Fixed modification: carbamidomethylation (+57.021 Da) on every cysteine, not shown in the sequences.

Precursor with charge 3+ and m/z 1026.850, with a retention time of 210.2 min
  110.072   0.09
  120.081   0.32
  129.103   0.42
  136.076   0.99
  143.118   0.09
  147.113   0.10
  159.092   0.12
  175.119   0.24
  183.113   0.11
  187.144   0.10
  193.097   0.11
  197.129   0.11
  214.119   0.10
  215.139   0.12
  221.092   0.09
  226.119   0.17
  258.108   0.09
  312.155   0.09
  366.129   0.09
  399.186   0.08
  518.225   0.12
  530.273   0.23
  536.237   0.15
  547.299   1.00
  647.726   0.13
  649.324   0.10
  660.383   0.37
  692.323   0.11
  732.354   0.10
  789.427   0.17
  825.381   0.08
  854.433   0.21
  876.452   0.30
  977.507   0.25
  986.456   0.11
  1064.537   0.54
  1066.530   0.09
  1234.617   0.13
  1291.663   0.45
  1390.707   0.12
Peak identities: 120.081 is imm. F, 136.076 is imm. Y, 143.118 is a2, 175.119 is y1, 187.144 is internal IT-CO, 193.097 is internal GY-CO, 197.129 is internal IT-H2O, 214.119 is internal VGG, 215.139 is internal IT, 221.092 is internal GY, 226.119 is internal PQ, 366.129 is internal YSD, 518.225 is b5-H2O, 530.273 is y4-NH3, 536.237 is b5, 547.299 is y4, 649.324 is b6, 660.383 is y5, 732.354 is b7-H2O, 789.427 is y6, 876.452 is y7, 977.507 is y8, 1064.537 is y9, 1291.663 is y12
Plausible peptides: {"LGYSDITIFEKQ[Deamidated]EYVGGLSTSEIPQFR": "leaning", "LGYSDITIFEKQEYVGGLSTSEIPQFR at M+1": "doubtful"}
Observed mass: 3077.528 Da

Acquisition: Taxon: Homo sapiens. Experimental condition: material: peripheral blood mononuclear cells; treatment: inflammatory stimulation plus dexamethasone; extract: cytoplasmic proteins. For digestion, trypsin was used. Fragmentation method: HCD.